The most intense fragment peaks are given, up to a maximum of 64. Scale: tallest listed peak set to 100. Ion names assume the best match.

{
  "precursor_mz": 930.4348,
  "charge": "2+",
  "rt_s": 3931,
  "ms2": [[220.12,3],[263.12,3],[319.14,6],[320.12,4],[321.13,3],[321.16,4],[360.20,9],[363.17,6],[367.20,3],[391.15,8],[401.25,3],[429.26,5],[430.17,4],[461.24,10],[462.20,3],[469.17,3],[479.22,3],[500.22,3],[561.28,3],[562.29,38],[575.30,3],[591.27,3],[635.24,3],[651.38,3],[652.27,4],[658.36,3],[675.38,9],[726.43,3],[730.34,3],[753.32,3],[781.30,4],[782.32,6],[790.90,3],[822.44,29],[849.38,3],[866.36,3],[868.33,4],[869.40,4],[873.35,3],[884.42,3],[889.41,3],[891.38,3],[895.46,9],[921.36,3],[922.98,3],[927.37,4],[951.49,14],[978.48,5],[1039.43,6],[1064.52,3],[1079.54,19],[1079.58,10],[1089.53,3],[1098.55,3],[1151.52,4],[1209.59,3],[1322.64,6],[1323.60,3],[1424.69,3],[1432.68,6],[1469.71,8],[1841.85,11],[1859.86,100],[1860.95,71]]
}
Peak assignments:
y3	360.20
y4	461.24
y5	562.29
y6	675.38
y7	822.44
y8	951.49
y9	1079.54
y11	1322.64
y12	1469.71
b3	320.12
b6	652.27
b7	781.30
y6-NH3	658.36
b6-NH3	635.24
b8-H2O	891.38
a7	753.32
p	1859.86
internal AFNE	462.20
ID: FGDAFNEQEFITTNAR
ID confidence: 99%
Modified residues: none; Formula: C82H118N22O28; Monoisotopic mass: 1858.8486 Da; Precursor mass error: +3.5 ppm; Explained intensity: 51%; Backbone bonds with an ion: 11 of 15; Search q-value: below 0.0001; Taxon: Flavobacterium johnsoniae; Neutral mass: 1858.855 Da; Stretches of unproven order: F1-D3, N14-R16

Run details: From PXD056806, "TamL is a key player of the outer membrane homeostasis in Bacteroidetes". The origin of the sample is Flavobacterium johnsoniae. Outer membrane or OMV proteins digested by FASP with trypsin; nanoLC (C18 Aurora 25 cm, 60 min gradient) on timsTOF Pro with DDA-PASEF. Experimental condition: medium: CYE medium. Protease used: trypsin. Instrument = timsTOF Pro.